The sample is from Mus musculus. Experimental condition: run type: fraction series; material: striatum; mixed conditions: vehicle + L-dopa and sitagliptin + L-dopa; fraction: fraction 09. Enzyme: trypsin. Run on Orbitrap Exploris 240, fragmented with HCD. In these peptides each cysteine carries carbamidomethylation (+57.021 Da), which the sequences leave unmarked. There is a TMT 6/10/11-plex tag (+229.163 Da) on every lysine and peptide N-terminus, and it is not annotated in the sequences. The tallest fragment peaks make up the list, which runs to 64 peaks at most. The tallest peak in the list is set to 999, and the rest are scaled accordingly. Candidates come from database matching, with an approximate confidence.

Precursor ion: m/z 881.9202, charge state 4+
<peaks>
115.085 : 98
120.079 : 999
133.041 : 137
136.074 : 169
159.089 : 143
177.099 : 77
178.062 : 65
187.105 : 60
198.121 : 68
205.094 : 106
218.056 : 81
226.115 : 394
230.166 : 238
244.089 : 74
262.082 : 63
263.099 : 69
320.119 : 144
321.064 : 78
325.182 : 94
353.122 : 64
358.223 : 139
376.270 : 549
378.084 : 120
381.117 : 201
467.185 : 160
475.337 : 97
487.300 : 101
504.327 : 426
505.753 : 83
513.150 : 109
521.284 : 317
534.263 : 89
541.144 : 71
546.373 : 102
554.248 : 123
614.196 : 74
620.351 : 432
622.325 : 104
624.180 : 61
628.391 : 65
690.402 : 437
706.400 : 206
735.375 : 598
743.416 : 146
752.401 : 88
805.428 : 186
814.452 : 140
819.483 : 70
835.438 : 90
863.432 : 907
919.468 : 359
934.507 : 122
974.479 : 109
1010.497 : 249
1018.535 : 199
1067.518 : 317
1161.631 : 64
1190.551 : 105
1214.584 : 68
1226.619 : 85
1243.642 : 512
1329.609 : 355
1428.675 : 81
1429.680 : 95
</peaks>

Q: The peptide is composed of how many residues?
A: 25 residues in total.

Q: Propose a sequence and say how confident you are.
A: QYVDQFGFDVVTCCGYLPQVNDWQK
P(correct): 99%

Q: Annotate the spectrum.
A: y1+ at 376.270, y2+ at 504.327, y3+ at 690.402, y4+ at 805.428, y5+ at 919.468, y6+ at 1018.535, y8+ at 1243.642, y8++ at 622.325, b1+ at 358.223, b2+ at 521.284, b3+ at 620.351, b4+ at 735.375, b5+ at 863.432, b6+ at 1010.497, b7+ at 1067.518, b8+ at 1214.584, b9+ at 1329.609, b10+ at 1428.675, y2-NH3+ at 487.300, y8-NH3+ at 1226.619, a5+ at 835.438, internal FG-CO at 177.099, internal PQ-CO at 198.121, internal FG at 205.094, internal CG at 218.056, internal PQ at 226.115, internal DQ at 244.089, internal TC at 262.082, internal FD at 263.099, internal GFD at 320.119, internal CC at 321.064, internal PQV at 325.182, internal CCG at 378.084, internal CGY at 381.117, internal FGFD at 467.185, internal CCGY at 541.144, internal PQVND at 554.248, imm. F at 120.079, imm. C(cam) at 133.041, imm. Y at 136.074, imm. W at 159.089, cleaved tag at 230.166, b10+ iso1 at 1429.680